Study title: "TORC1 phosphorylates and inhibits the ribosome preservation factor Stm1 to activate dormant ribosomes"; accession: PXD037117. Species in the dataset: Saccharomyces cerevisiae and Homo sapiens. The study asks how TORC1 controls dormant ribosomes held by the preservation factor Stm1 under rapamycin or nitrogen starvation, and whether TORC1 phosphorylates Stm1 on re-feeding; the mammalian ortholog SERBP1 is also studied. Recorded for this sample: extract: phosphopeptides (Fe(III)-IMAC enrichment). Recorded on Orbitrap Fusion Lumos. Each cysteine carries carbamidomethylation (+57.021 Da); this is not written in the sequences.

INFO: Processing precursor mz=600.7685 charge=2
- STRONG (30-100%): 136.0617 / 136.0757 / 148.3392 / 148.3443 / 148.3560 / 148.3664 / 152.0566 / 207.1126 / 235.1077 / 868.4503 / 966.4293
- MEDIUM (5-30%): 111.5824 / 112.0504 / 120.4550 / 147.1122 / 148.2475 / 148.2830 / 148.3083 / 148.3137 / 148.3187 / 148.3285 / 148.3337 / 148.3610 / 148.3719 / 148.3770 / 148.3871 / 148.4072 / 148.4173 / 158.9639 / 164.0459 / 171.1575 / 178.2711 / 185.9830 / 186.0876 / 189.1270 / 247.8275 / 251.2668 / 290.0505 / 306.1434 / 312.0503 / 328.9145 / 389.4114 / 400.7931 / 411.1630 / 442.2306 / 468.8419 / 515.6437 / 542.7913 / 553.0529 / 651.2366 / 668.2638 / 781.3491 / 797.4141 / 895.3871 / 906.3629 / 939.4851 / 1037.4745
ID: YAANLQES(ph)PK
Chance of being right: 99%
Alternative assignments: none close
Elemental formula: C49H78N13O20P | Theoretical neutral mass: 1199.5224 Da | Share of listed intensity explained: 33% | Cleavages seen: 7 of 9 | Measured neutral mass: 1199.522 Da
Identified fragments: 136.08 [Y immonium] | 147.11 [y1] | 207.11 [a2] | 235.11 [b2] | 306.14 [b3] | 411.16 [y3] | 442.23 [y4-H3PO4] | 651.24 [y5-NH3] | 668.26 [y5] | 781.35 [y6] | 797.41 [y7-H3PO4] | 868.45 [y8-H3PO4] | 895.39 [y7] | 939.49 [y9-H3PO4] | 966.43 [y8] | 1037.47 [y9]